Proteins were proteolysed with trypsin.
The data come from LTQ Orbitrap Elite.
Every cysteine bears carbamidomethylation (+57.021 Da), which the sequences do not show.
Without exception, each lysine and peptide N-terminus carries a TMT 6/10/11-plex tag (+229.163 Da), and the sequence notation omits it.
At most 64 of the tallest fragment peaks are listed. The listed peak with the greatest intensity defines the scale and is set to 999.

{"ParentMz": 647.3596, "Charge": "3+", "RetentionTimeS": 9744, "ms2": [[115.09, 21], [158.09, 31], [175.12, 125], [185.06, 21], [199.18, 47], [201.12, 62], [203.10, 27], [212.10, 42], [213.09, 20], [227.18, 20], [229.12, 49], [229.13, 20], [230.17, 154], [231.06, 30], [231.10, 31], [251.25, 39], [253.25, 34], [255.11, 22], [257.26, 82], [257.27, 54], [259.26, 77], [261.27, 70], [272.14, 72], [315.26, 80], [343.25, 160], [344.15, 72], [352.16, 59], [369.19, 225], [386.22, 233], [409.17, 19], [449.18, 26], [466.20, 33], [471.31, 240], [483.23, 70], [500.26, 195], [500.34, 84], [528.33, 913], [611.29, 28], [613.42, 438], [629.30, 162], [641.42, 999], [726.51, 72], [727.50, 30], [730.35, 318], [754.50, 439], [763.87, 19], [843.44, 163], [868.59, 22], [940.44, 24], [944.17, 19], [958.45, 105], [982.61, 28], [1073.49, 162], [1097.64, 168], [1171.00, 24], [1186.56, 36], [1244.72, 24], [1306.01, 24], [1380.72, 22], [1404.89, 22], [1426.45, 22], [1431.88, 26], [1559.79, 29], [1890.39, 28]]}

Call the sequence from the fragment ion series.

Precursor m/z = 647.3596, charge = 3+, neutral mass = 1939.057 Da.

y ions in order from the C-terminus, measured from water plus a proton (19.018):
y1 175.12: +156.10 = R
y3 386.22: +211.10 = a gap that may be N + P (this step gives no order)
y4 500.26: +114.04 = N
y5 629.30: +129.04 = E
y6 730.35: +101.05 = T
y7 843.44: +113.09 = L/I
y8 958.45: +115.01 = D
y9 1073.49: +115.04 = D
End of the y ladder to MH+: 866.57 = an open gap

In the b series, reading runs from the N-terminus and begins at a proton (1.007):
b1 343.25: +342.24 = L/I with the terminal +229.16
b2 471.31: +128.06 = Q
b3 528.33: +57.02 = G
b4 641.42: +113.09 = L/I
b5 754.50: +113.08 = L/I
b7 982.61: +228.11 = a gap that may be D + L/I, or E + V, or M + P (this step gives no order)
b8 1097.64: +115.03 = D

Across the two ladders, b 754.50 to the complement of y 1073.49: 113.08 = L/I

These steps get as far as LQGLLLDDLTEN<gap 211.10>R, leaving the gaps open. Mass does not tell L from I, so L stands for either.

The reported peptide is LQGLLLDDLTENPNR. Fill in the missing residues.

PN accounts for the 211.10 gap (calc. 211.096).
Calculated mass 1939.058 Da; observed 1939.057 Da.

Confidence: 99%
Assigned peaks:
- 158.09: y1-NH3
- 175.12: y1
- 199.18: int(LL-CO)
- 201.12: int(LD-CO)
- 203.10: int(TE-CO)
- 212.10: int(NP)
- 213.09: int(TE-H2O)
- 227.18: int(LL)
- 229.12: int(LD)
- 230.17: cleaved tag
- 231.06: int(DD)
- 231.10: int(TE)
- 272.14: y2-NH3
- 315.26: a1
- 343.25: b1
- 344.15: int(LDD)
- 369.19: y3-NH3
- 386.22: y3
- 471.31: b2
- 483.23: y4-NH3
- 500.26: y4
- 500.34: a3
- 528.33: b3
- 611.29: y5-H2O
- 613.42: a4
- 629.30: y5
- 641.42: b4
- 726.51: a5
- 730.35: y6
- 754.50: b5
- 843.44: y7
- 940.44: y8-H2O
- 958.45: y8
- 982.61: b7
- 1073.49: y9
- 1097.64: b8